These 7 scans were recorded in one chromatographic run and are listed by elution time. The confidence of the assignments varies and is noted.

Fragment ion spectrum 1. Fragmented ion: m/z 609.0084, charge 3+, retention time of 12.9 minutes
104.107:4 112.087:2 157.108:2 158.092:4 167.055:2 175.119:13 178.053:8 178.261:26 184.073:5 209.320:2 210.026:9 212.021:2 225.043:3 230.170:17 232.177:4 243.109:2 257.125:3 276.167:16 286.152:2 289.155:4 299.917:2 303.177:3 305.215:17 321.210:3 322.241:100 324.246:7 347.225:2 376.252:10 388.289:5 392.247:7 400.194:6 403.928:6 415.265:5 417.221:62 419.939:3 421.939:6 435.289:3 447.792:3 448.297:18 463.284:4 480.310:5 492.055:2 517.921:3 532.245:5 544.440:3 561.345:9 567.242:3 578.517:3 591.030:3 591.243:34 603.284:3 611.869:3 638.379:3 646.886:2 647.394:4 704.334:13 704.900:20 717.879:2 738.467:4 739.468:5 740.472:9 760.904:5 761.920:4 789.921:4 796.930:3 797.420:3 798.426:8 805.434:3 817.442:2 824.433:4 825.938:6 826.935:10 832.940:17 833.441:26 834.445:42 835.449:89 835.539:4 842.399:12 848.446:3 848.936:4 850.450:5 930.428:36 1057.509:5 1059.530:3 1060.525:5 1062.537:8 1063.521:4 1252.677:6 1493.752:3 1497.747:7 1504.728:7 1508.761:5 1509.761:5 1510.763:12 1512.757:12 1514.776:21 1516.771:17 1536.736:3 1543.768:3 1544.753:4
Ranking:
  [TMTpro]-SAK[TMTpro]PETADNQR 99%
Error: +2.6 ppm
Backbone bonds with an ion: 9 of 10
Protein match: Ecto-ADP-ribosyltransferase 3 (Art3, Q8R2G4)
Precursor neutral mass: 1824.003 Da
Peptide ends: one end was not made by the enzyme
Peak labels:
- 417.221: y3
- 930.428: y8
- 704.900: b8 2+
- 448.297: b3 2+
- 305.215: intact tag
- 704.334: y6
- 175.119: y1
- 561.345: b5 2+
- 392.247: b1
- 400.194: y3-NH3
- 532.245: y4
- 761.920: b9 2+
- 158.092: y1-NH3
- 463.284: b2
- 611.869: b6 2+
- 303.177: y2
- 435.289: a2
- 603.284: y5
- 638.379: b7-H2O 2+
- 286.152: y2-NH3
- 817.442: b10-NH3 2+
- 112.087: immonium R-NH3
- 157.108: y1-H2O

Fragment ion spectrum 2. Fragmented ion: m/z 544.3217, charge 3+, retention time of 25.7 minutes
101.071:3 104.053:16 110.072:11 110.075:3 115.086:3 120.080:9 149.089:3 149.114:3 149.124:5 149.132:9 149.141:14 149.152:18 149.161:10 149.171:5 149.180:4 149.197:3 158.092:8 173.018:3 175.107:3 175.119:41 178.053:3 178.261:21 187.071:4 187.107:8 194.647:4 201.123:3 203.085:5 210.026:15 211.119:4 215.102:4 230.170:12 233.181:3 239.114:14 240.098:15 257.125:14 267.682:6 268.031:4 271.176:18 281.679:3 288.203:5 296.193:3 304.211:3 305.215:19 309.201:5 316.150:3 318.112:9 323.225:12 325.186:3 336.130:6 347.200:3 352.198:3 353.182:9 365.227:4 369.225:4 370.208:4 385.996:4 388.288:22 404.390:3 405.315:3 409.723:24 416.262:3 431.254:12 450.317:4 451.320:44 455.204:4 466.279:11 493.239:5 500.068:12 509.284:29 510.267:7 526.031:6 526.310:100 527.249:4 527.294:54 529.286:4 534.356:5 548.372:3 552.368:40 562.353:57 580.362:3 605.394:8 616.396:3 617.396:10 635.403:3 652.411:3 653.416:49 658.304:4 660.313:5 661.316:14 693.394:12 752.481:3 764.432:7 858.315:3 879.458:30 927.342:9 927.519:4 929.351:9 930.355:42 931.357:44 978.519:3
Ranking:
  K[TMTpro]EMADVTTK[TMTpro] 75%
Precursor neutral mass: 1629.943 Da
Peak labels:
- 562.353: b2
- 653.416: y3
- 451.320: y1
- 552.368: y2
- 879.458: b5
- 305.215: intact tag
- 104.053: immonium M
- 693.394: b3
- 318.112: MAD internal
- 764.432: b4
- 267.682: y2-H2O 2+
- 534.356: a2
- 316.150: DVT internal
- 752.481: y4
- 978.519: b6
- 347.200: b3 2+
- 281.679: b2 2+
- 635.403: y3-H2O
- 405.315: a1

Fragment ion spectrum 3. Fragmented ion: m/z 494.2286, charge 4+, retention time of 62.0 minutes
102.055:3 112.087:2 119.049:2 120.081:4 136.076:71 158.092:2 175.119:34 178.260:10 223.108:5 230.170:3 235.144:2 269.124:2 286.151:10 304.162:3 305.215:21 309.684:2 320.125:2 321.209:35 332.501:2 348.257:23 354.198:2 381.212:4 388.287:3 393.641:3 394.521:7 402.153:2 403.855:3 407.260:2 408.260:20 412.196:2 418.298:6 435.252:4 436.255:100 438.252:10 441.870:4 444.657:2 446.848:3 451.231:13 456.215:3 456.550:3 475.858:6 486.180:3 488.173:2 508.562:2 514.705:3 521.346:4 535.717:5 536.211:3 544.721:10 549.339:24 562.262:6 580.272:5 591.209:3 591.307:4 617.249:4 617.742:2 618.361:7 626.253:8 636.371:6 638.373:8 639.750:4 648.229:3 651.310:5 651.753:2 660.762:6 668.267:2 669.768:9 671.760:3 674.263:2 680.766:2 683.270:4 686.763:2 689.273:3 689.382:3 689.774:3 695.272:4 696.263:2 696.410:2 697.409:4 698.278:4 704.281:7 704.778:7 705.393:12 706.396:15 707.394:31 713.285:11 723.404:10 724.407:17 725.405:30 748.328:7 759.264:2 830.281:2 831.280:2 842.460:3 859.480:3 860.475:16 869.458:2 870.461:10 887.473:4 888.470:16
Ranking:
  [TMTpro]-MISSYVGENAEFER with a calcium ion in place of two protons (+37.947 Da); the site is not settled 90%
Protein match: Succinyl-CoA:3-ketoacid coenzyme A transferase 1, mitochondrial (Oxct1, Q9D0K2)
Precursor neutral mass: 1972.885 Da
Peak labels:
- 436.255: b1
- 136.076: immonium Y
- 175.119: y1
- 549.339: b2
- 305.215: intact tag
- 408.260: a1
- 451.231: y3
- 705.393: b4-H2O
- 713.285: y12 2+
- 723.404: b4
- 286.151: y2-H2O
- 544.721: y9 2+
- 669.768: y11 2+
- 626.253: y10 2+
- 618.361: b3-H2O
- 704.281: y12-H2O 2+
- 704.778: y12-H2O 2+ 13C
- 748.328: y6-NH3
- 660.762: y11-H2O 2+
- 636.371: b3
- 562.262: y4-H2O
- 535.717: y9-H2O 2+
- 651.310: y5
- 580.272: y4
- 120.081: immonium F
- 617.249: y10-H2O 2+
- 521.346: a2
- 536.211: y9-NH3 2+
- 304.162: y2
- 486.180: y8-H2O 2+
- 102.055: immonium E
- 617.742: y10-NH3 2+
- 158.092: y1-NH3
- 112.087: immonium R-NH3

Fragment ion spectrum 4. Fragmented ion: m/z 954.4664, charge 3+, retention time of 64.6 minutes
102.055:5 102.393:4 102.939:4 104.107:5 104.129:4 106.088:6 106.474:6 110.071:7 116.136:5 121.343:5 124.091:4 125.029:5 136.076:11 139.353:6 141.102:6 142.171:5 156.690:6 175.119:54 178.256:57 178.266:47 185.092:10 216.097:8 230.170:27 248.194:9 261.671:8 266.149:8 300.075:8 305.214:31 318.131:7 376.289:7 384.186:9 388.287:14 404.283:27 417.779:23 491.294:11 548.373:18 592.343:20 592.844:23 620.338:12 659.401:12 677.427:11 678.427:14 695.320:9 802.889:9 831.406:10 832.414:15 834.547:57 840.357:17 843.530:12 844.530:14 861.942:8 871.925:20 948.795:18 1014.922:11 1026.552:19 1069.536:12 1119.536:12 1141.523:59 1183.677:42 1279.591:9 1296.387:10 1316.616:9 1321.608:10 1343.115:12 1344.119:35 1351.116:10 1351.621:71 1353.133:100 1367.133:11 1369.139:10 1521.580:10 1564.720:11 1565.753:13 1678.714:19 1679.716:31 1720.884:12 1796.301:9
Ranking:
  [TMTpro]-WEQGQADYMGADSFDNIK[TMTpro]R with a sodium ion in place of a proton (+21.982 Da) (unlocalised) 40%
Precursor neutral mass: 2860.377 Da
Peak labels:
- 1141.523: b7
- 834.547: y4
- 175.119: y1
- 1183.677: y7
- 305.214: intact tag
- 1679.716: b12 13C
- 417.779: y4 2+
- 592.844: y7 2+ 13C
- 592.343: y7 2+
- 1678.714: b12
- 948.795: precursor-NH3 3+
- 620.338: b2
- 136.076: immonium Y
- 491.294: b1
- 102.055: immonium E

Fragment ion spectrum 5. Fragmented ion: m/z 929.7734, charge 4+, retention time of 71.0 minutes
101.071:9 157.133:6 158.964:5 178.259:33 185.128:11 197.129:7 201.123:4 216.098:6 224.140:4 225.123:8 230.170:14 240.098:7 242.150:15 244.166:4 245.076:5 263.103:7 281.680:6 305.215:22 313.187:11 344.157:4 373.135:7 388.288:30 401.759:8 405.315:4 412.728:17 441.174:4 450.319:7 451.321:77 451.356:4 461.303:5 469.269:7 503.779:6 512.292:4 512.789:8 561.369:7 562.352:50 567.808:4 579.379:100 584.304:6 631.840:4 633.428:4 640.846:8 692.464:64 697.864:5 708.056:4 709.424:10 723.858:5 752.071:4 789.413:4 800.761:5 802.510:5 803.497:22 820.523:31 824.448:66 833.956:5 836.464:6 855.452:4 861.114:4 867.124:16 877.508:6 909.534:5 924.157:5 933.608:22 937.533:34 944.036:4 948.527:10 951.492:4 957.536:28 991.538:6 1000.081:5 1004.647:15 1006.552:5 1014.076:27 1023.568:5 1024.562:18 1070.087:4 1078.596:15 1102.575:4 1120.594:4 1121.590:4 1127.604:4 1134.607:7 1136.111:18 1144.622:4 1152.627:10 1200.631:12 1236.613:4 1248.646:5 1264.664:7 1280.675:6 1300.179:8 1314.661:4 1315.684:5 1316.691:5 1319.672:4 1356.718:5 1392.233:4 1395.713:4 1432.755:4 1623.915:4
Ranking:
  K[TMTpro]EFDISQQNSK[TMTpro]IEDEQALALQLQK[TMTpro] 98%
Error: +0.8 ppm
Backbone bonds with an ion: 21 of 23
Protein match: Myosin-6 (Myh6, Q02566)
Precursor neutral mass: 3715.064 Da
Peak labels:
- 579.379: y2
- 451.321: y1
- 824.448: b4
- 692.464: y3
- 562.352: b2
- 937.533: b5
- 820.523: y4
- 957.536: b11 2+
- 1014.076: b12 2+
- 933.608: y5
- 305.215: intact tag
- 803.497: y4-NH3
- 1024.562: b6
- 1136.111: b14 2+
- 412.728: b4 2+
- 867.124: b17 3+
- 242.150: LQ internal
- 1078.596: b13 2+
- 1004.647: y6
- 1200.631: b15 2+
- 313.187: QAL internal
- 185.128: AL internal
- 709.424: b3
- 1152.627: b7
- 948.527: b11-H2O 2+
- 101.071: immonium Q
- 512.789: b6 2+
- 1300.179: b17 2+
- 640.846: b8 2+
- 1264.664: b16 2+
- 561.369: y2-H2O
- 469.269: b5 2+
- 1134.607: b7-H2O
- 263.103: FD internal
- 373.135: DEQ internal
- 503.779: b6-H2O 2+
- 157.133: AL-CO internal
- 1280.675: b8
- 836.464: y12-H2O 2+
- 281.680: b2 2+
- 216.098: SQ internal
- 1006.552: b6-H2O
- 1356.718: b18 2+
- 245.076: ED internal
- 802.510: y4-H2O
- 800.761: b15 3+
- 697.864: b9 2+
- 909.534: a5
- 567.808: b7-H2O 2+
- 201.123: IS internal
- 633.428: SK[TMTpro]I internal
- 405.315: a1
- 1070.087: b13-NH3 2+
- 344.157: SQQ internal
- 1127.604: b14-NH3 2+
- 1392.233: b19 2+
- 631.840: b8-H2O 2+

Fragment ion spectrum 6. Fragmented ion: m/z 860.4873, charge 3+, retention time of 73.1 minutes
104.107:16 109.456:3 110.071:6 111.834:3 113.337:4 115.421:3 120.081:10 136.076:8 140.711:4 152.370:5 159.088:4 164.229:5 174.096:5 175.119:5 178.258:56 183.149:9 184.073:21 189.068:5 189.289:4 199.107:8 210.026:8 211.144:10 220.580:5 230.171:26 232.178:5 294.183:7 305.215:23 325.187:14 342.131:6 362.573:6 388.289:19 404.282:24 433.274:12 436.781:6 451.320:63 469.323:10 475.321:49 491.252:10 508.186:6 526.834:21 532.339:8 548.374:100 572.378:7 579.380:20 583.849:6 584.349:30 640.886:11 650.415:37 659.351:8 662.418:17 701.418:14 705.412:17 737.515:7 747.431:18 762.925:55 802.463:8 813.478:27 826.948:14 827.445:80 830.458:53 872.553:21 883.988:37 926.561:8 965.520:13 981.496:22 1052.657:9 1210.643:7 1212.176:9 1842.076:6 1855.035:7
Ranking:
  [TMTpro]-K[TMTpro]SIDDLEDELYAQK[TMTpro] 99%
Error: +3.4 ppm
Backbone bonds with an ion: 12 of 13
Protein match: Tropomyosin alpha-1 chain (Tpm1, P58771)
Precursor neutral mass: 2578.440 Da
Peptide ends: one end was not made by the enzyme
Peak labels:
- 827.445: b9 2+
- 451.320: y1
- 762.925: b8 2+
- 883.988: b10 2+
- 650.415: y3
- 584.349: b5 2+
- 813.478: y4
- 305.215: intact tag
- 526.834: b4 2+
- 579.380: y2
- 705.412: b7 2+
- 965.520: b11 2+
- 640.886: b6 2+
- 469.323: b3 2+
- 1052.657: b4
- 926.561: y5
- 136.076: immonium Y
- 737.515: b1

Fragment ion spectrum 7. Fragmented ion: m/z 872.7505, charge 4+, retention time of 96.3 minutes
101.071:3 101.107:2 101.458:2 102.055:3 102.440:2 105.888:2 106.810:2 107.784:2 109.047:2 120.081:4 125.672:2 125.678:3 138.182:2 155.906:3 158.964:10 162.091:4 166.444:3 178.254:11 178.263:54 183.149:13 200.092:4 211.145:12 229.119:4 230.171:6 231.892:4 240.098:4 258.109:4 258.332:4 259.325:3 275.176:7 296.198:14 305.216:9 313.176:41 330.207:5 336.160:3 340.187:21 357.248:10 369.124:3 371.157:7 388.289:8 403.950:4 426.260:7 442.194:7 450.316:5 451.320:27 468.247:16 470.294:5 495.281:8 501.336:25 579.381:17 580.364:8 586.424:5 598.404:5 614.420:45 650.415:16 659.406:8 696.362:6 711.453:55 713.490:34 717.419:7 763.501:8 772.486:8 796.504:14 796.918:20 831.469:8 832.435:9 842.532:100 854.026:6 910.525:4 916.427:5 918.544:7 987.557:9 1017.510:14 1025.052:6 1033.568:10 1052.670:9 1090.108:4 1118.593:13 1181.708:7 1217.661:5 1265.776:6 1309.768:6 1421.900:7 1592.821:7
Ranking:
  [TMTpro]-PVIVEPLEQLDDEDGLPEK[TMTpro]LAQK[TMTpro] 99%
Error: +2.5 ppm
Backbone bonds with an ion: 17 of 22
Protein match: Splicing factor, proline- and glutamine-rich (Sfpq, Q8VIJ6)
Precursor neutral mass: 3486.973 Da
Peak labels:
- 842.532: b5
- 711.453: y7 2+
- 614.420: b3
- 713.490: b4
- 451.320: y1
- 501.336: b2
- 340.187: EPL internal
- 579.381: y2
- 650.415: y3
- 468.247: PLEQ internal
- 796.504: y9 2+
- 183.149: PL-CO internal
- 211.145: PL internal
- 1033.568: y13 2+
- 305.216: intact tag
- 1052.670: b7
- 772.486: LPEK[TMTpro] internal
- 659.406: PEK[TMTpro] internal
- 763.501: y4
- 1421.900: y7
- 918.544: y11 2+
- 1181.708: b8
- 1309.768: b9
- 1025.052: y13-NH3 2+
- 854.026: y10 2+
- 598.404: y5 2+
- 586.424: a3
- 240.098: EQ-H2O internal
- 258.109: EQ internal
- 229.119: VE internal
- 1090.108: y14 2+
- 102.055: immonium E
- 101.071: immonium Q

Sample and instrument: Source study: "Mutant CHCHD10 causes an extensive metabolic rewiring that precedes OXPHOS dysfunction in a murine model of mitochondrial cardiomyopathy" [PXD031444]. The sample comes from Mus musculus. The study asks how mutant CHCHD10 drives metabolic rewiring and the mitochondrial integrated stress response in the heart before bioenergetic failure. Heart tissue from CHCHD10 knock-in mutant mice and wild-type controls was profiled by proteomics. Experimental condition: material: heart. Digest: trypsin. The instrument was Orbitrap Fusion Lumos, and the fragmentation method was HCD.